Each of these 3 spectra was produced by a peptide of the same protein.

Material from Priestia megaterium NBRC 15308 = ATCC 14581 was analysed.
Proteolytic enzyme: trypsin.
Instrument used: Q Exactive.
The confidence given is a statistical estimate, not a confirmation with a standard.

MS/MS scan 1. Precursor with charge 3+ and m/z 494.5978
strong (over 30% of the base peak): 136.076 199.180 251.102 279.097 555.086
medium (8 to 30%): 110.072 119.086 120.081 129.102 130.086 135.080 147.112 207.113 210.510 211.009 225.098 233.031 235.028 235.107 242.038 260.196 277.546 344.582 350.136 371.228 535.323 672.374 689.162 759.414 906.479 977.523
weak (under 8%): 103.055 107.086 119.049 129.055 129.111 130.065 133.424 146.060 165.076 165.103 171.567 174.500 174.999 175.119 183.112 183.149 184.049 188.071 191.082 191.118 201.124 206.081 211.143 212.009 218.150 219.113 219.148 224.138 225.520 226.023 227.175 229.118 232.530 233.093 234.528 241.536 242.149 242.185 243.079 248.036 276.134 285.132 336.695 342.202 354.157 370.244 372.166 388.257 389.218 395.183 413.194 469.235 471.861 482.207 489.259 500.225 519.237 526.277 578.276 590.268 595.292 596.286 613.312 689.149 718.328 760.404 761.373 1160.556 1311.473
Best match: ILDYAFSHFQLK (prob. 99%)
Annotation: {"y1": 147.11, "y2": 260.20, "y3": 388.26, "y4": 535.32, "y5": 672.37, "y5²⁺": 336.70, "y6": 759.41, "y7": 906.48, "y8": 977.52, "y8²⁺": 489.26, "b2": 227.18, "b3": 342.20, "y1-H2O": 129.10, "y1-NH3": 130.09, "y2-H2O": 242.19, "y3-H2O": 370.24, "y3-NH3": 371.23, "a2": 199.18, "internal DYA": 350.14, "internal FSH-H2O": 354.16, "internal FSH": 372.17, "internal FQL": 389.22, "internal HFQ": 413.19, "internal SHFQ": 500.23, "internal FSHF": 519.24, "internal HFQL": 526.28, "immonium H": 110.07, "immonium F": 120.08, "immonium Y": 136.08}

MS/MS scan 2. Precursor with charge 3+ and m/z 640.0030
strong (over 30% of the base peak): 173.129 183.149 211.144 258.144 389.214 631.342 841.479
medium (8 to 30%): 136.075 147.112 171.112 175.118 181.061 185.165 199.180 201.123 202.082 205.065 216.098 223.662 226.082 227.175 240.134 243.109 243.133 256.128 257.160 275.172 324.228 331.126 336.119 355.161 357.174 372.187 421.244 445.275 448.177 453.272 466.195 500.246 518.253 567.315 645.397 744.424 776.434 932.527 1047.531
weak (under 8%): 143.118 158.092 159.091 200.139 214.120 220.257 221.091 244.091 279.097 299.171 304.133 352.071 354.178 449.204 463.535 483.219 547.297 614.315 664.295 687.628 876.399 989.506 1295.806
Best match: ISQDYGLSNVPLIENQK (prob. 99%)
Annotation: {"y1": 147.11, "y2": 275.17, "y3": 389.21, "y4": 518.25, "y5": 631.34, "y6": 744.42, "y7": 841.48, "y7²⁺": 421.24, "b2": 201.12, "b6": 664.30, "y2-H2O": 257.16, "y2-NH3": 258.14, "y3-NH3": 372.19, "y4-H2O": 500.25, "y5-NH3": 614.32, "a2": 173.13, "internal GL-CO": 143.12, "internal GL": 171.11, "internal PL-CO": 183.15, "internal LI-CO": 199.18, "internal SN": 202.08, "internal PL": 211.14, "internal NV": 214.12, "internal SQ": 216.10, "internal YG": 221.09, "internal LI": 227.18, "internal NQ": 243.11, "internal IE": 243.13, "internal QD": 244.09, "internal DY": 279.10, "internal PLI": 324.23, "internal SQD": 331.13, "internal DYG": 336.12, "internal IEN": 357.17, "internal DYGL": 449.20, "internal PLIE": 453.27, "internal PLIEN": 567.32, "immonium Y": 136.08}

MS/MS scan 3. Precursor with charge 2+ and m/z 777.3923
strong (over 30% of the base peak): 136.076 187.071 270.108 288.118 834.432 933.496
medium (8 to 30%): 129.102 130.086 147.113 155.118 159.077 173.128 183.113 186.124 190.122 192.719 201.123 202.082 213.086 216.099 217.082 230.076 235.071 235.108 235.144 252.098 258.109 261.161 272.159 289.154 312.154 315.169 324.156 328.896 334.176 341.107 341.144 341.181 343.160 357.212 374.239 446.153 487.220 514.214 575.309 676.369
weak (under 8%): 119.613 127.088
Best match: GETVAYVSATNSNLK (prob. 99%)
Annotation: {"y1": 147.11, "y3": 374.24, "y5": 575.31, "y6": 676.37, "y8": 834.43, "y9": 933.50, "b2": 187.07, "b3": 288.12, "y1-H2O": 129.10, "y1-NH3": 130.09, "y3-NH3": 357.21, "b3-H2O": 270.11, "a2": 159.08, "internal TV-CO": 173.13, "internal TV-H2O": 183.11, "internal TV": 201.12, "internal NS": 202.08, "internal TN": 216.10, "internal AY": 235.11, "internal TVA": 272.16, "internal SNL": 315.17, "internal VAY": 334.18, "immonium Y": 136.08}

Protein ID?
serine-type D-Ala-D-Ala carboxypeptidase (dacA, A0A0B6AVQ6).

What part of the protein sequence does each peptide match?
ISQDYGLSNVPLIENQK (102-118), ILDYAFSHFQLK (304-315), GETVAYVSATNSNLK (383-397).

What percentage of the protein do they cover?
The covered part amounts to 44 of 451 residues (10%).